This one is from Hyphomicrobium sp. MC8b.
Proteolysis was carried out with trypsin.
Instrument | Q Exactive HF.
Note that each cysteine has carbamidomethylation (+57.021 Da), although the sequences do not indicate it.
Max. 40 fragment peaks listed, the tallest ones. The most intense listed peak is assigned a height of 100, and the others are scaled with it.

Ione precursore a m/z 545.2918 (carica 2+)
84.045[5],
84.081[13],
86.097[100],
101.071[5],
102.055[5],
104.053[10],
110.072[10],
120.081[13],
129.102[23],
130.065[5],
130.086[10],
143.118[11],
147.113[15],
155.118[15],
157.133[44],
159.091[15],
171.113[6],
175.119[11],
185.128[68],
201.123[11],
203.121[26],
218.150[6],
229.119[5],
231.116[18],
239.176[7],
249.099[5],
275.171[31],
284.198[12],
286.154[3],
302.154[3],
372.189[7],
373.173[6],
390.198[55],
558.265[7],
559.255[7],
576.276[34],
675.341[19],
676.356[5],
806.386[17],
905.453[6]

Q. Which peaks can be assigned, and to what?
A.
147.113: y1
218.150: y2
275.171: y3
390.198: y4
576.276: y5
675.341: y6
806.386: y7
905.453: y8
185.128: b2
284.198: b3
129.102: y1-H2O
130.086: y1-NH3
201.123: y2-NH3
372.189: y4-H2O
373.173: y4-NH3
559.255: y5-NH3
157.133: a2
143.118: int. AV-CO
171.113: int. AV
203.121: int. VM-CO
231.116: int. VM
286.154: int. VW
302.154: int. AVM
84.081: immonium K-NH3
86.097: immonium L/I
104.053: immonium M
159.091: immonium W

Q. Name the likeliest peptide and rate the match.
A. LAVMVWN(deam)GAK 98%

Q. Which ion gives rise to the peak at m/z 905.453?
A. m/z 905.453 is y8: the last 8 residues (VMVWNGAK), charge 1+.

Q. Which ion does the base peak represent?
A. It is immonium L/I at m/z 86.097: the immonium ion of leucine or isoleucine.

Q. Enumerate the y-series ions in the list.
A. y1, y2, y3, y4, y5, y6, y7 and y8.

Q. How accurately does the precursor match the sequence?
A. The calculated m/z comes out at 545.2917, for an error of +0.2 ppm.